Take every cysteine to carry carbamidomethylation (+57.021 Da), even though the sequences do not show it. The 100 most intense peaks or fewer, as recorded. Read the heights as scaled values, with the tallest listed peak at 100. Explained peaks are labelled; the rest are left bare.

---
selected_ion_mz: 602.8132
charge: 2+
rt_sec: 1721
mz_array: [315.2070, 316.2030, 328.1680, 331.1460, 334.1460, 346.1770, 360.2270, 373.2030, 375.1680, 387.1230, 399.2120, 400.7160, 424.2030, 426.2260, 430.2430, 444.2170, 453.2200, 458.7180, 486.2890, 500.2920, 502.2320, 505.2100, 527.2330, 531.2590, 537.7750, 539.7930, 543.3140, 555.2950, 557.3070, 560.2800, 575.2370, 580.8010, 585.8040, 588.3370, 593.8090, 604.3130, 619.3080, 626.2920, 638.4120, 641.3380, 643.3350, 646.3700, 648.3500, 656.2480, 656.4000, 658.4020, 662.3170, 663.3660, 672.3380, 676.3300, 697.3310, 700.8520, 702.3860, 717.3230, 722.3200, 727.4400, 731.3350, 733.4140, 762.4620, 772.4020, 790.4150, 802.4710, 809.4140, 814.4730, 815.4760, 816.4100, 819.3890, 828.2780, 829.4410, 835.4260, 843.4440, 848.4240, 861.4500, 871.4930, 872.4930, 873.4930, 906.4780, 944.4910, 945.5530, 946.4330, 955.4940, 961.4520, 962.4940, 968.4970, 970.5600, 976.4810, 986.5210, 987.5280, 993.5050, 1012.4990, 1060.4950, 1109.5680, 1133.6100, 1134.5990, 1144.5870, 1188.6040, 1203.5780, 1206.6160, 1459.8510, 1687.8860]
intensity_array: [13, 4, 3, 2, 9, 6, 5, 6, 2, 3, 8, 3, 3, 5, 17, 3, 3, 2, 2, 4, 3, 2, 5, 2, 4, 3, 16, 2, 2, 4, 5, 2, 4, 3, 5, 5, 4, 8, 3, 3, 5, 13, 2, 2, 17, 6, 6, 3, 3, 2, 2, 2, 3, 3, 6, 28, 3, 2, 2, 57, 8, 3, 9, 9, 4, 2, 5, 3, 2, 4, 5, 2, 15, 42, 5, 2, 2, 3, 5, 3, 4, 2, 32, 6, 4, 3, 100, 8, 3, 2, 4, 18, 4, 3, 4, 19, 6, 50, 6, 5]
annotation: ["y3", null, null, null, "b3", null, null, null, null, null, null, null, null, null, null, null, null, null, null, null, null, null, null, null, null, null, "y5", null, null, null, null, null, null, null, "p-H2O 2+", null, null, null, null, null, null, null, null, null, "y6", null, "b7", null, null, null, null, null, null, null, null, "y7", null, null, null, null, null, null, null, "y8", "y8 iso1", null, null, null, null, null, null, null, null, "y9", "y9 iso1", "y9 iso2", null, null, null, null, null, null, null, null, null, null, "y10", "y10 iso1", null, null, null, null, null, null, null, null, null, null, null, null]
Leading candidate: AFDGSALLDPAK, probability 99%
Modified residues: none; Mass error: -1.4 ppm; Neutral mass: 1203.612 Da

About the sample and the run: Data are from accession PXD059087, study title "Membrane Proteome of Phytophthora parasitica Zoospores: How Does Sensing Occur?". The sample was prepared from Phytophthora nicotianae. Sample conditions: material: zoospore flagella membrane fraction; time: zoospore stage; medium: V8 liquid medium, then 2% water agar for 7 days, zoospores released in water; extract: membrane-enriched (Mem-PER), SDS-PAGE gel band in-gel tryptic digest. The proteins underwent trypsin digestion. Measured on timsTOF Pro.